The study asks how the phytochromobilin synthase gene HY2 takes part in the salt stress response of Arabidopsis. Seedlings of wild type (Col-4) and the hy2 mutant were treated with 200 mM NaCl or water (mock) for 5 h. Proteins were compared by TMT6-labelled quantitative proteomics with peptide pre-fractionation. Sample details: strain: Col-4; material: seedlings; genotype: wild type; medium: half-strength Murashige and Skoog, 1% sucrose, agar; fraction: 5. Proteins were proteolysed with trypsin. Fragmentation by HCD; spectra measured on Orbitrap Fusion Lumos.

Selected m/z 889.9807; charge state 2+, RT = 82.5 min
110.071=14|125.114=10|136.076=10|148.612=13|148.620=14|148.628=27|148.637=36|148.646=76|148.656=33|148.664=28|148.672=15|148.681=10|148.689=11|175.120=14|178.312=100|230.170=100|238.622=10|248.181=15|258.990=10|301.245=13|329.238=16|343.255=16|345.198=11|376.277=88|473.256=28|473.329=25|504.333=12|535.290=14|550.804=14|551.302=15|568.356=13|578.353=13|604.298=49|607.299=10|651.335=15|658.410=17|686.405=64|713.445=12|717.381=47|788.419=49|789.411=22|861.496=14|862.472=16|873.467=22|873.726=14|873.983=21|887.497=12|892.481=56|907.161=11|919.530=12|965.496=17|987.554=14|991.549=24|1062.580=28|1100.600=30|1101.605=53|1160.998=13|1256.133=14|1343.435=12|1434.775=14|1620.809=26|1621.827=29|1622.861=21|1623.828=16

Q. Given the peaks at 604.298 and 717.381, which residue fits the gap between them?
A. Gap 113.083: leucine or isoleucine (L/I), residue mass 113.084.

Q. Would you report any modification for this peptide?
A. Yes, it has a TMT 6/10/11-plex tag on the N-terminus, carbamidomethylation on C11 and a TMT 6/10/11-plex tag on K13.

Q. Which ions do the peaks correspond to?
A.
ion	m/z
y1 +K[TMT6plex]	376.277
y3 +C[Carbamidomethyl]D	651.335
y6 +GAL	892.481
y7 +V	991.549
y8 +A	1062.580
y12	1434.775
b1 +[TMT6plex]-D	345.198
b3 +GA	473.256
b4 +M	604.298
b5 +L	717.381
b6 +A	788.419
whole tag	230.170

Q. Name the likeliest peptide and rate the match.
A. [TMT6plex]-DGAMLAVGALC[Carbamidomethyl]DK[TMT6plex], 99%

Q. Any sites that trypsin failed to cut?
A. Count: 0.

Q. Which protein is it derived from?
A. Importin beta-like SAD2 (SAD2, F4IRR2), residues 438 to 450 (shared; other genes: 1).